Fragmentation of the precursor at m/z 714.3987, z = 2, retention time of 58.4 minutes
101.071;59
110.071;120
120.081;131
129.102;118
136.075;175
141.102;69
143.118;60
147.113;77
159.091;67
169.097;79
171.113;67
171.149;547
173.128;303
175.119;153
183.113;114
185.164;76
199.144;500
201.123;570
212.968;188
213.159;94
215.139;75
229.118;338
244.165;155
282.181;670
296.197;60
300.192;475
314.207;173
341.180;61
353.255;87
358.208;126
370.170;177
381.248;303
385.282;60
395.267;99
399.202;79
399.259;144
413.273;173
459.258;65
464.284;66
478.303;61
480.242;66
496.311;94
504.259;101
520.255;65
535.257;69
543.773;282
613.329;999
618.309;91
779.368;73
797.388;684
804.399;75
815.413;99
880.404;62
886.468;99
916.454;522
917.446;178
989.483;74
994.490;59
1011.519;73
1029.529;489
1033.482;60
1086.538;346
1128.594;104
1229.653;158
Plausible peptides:
- VVTVLTW(+15.99)PGTNPK (0.90)
Elemental formula: C66H106N16O19 | Theoretical neutral mass: 1426.7820 Da | Error: +0.6 ppm | Explained intensity: 70% | From protein: N-acyl-aliphatic-L-amino acid amidohydrolase (ACY1, F6REA4) | Taxon: Bos taurus | Order taken from the database: P8-G9
Peak labels:
101.071;59 "?"
110.071;120 "?"
120.081;131 "?"
129.102;118 "y(1)-H2O"
136.075;175 "?"
141.102;69 "?"
143.118;60 "?"
147.113;77 "y(1)"
159.091;67 "imm. W"
169.097;79 "?"
171.113;67 "?"
171.149;547 "a(2)"
173.128;303 "int(VT-CO)"
175.119;153 "?"
183.113;114 "int(VT-H2O)"
185.164;76 "int(VL-CO)"
199.144;500 "b(2)"
201.123;570 "int(VT)"
212.968;188 "?"
213.159;94 "int(VL)"
215.139;75 "int(LT)"
229.118;338 "?"
244.165;155 "y(2)"
282.181;670 "b(3)-H2O"
296.197;60 "int(TVL-H2O)"
300.192;475 "b(3)"
314.207;173 "int(TVL)"
341.180;61 "y(3)-NH3"
353.255;87 "?"
358.208;126 "y(3)"
370.170;177 "int(PGTN)"
381.248;303 "b(4)-H2O"
385.282;60 "?"
395.267;99 "?"
399.202;79 "y(7)-H2O 2+"
399.259;144 "b(4)"
413.273;173 "int(VTVL)"
459.258;65 "y(4)"
464.284;66 "?"
478.303;61 "?"
480.242;66 "?"
496.311;94 "?"
504.259;101 "?"
520.255;65 "?"
535.257;69 "?"
543.773;282 "?"
613.329;999 "y(6)"
618.309;91 "?"
779.368;73 "?"
797.388;684 "y(7)-H2O"
804.399;75 "?"
815.413;99 "y(7)"
880.404;62 "?"
886.468;99 "?"
916.454;522 "y(8)"
917.446;178 "?"
989.483;74 "?"
994.490;59 "?"
1011.519;73 "y(9)-H2O"
1029.529;489 "y(9)"
1033.482;60 "?"
1086.538;346 "?"
1128.594;104 "y(10)"
1229.653;158 "y(11)"

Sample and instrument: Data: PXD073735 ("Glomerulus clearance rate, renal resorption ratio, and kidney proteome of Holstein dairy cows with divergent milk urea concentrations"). Source species: Bos taurus. The sample: strain: German Holstein; material: kidney cortex and medulla; medium: total mixed ration, 15% crude protein. Enzymatic digestion was performed using trypsin. Data were collected on Q Exactive HF.